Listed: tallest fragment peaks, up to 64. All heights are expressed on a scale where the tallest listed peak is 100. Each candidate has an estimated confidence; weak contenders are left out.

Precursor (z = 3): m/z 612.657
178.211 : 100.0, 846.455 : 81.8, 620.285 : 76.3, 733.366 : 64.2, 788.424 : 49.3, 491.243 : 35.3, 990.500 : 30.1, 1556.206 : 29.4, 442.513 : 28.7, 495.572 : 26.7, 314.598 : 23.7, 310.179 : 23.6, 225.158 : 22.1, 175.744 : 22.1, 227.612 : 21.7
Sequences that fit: {"VAVLNYQMALLESDAAK": 0.90}
PTMs: none | Elemental formula: C81H134N20O26S | Monoisotopic mass: 1834.9499 Da | Intensity explained: 53% | Bonds covered: 5 of 16 | Stretches of unproven order: V1-Q7, M8-A9, S13-K17
Ion assignments:
178.211 : 100.0 "?", 846.455 : 81.8 "y8", 620.285 : 76.3 "y6", 733.366 : 64.2 "y7", 788.424 : 49.3 "b7", 491.243 : 35.3 "y5", 990.500 : 30.1 "b9", 1556.206 : 29.4 "?", 442.513 : 28.7 "?", 495.572 : 26.7 "?", 314.598 : 23.7 "?", 310.179 : 23.6 "?", 225.158 : 22.1 "?", 175.744 : 22.1 "?", 227.612 : 21.7 "?"

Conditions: Protease: trypsin. The peptide ions were fragmented by HCD; the mass spectrometer was Orbitrap Fusion Lumos.